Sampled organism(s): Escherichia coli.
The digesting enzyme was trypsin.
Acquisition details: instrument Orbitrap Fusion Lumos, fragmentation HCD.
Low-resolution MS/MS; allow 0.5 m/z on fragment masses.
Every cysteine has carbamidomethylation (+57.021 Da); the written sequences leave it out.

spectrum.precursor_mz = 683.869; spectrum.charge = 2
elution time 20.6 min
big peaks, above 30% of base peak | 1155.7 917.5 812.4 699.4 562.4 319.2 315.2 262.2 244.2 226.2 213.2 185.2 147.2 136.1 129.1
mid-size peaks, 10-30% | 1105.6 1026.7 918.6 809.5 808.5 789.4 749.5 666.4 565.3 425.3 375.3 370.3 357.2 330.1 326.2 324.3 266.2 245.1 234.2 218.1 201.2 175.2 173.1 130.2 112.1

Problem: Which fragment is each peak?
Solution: y1-H2O 129.1, y1 147.2, a2 173.1, b2 201.2, y2-H2O 226.2, y2 244.2, b3 315.2, y3 357.2, b9++ 562.4, y6 808.5, b9-H2O 1105.6

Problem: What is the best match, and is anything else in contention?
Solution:
- AENMLWHKLPK: 99%

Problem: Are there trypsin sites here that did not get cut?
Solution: Missed cleavage count: 1; located after K8.

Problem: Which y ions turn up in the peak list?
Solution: y1, y2, y3 and y6.

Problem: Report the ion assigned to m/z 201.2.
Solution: The ion at m/z 201.2 is b2, corresponding to the first 2 residues (AE), charge 1+.

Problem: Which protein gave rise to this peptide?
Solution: Bifunctional aldehyde-alcohol dehydrogenase AdhE (adhE, P0A9Q8), residues 448 to 458.